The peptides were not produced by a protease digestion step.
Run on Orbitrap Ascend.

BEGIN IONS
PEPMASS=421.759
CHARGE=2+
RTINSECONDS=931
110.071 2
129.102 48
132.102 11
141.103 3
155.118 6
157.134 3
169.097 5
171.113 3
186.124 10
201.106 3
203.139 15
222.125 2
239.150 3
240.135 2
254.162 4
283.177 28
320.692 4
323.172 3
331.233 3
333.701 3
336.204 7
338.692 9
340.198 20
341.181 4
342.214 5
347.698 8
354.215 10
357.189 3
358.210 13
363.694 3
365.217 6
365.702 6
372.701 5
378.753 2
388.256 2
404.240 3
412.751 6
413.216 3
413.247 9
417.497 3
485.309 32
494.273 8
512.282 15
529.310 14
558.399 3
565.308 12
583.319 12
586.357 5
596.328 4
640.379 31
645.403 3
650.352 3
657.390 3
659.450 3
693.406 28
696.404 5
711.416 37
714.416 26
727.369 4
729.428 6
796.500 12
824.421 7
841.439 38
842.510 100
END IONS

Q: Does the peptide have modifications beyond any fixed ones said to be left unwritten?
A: None to report.

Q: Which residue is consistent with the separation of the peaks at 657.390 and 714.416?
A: Spacing 57.026 -> glycine (G), residue mass 57.021.

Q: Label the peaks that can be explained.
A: y1 = 132.102, y2 = 203.139, y3 = 331.233, y4 = 388.256, y5 = 485.309, y6 = 586.357, y7 = 657.390, y8 = 714.416, b2 = 186.124, b4 = 358.210, b6 = 512.282, b7 = 640.379, b7^2 = 320.692, b8 = 711.416, y8-H2O = 696.404, b2-NH3 = 169.097, b3-H2O = 239.150, b3-NH3 = 240.135, b4-H2O = 340.198, b4-NH3 = 341.181, b6-H2O = 494.273, b8-H2O = 693.406, b8-NH3^2 = 347.698, prec-H2O^2 = 412.751, prec-NH3^2 = 413.247, prec = 842.510, internal PGK = 283.177, internal PGKA = 354.215

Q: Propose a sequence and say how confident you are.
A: KGATPGKAL
Confidence: 0.99

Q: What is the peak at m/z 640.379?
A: The peak at m/z 640.379 comes from b7, that is, the first 7 residues (KGATPGK), charge 1+.

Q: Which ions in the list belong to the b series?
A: b2, b4, b6, b7 and b8.

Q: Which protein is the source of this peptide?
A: Nucleolin (NCL, P19338), residues 110 to 118.

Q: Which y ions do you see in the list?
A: y1, y2, y3, y4, y5, y6, y7 and y8.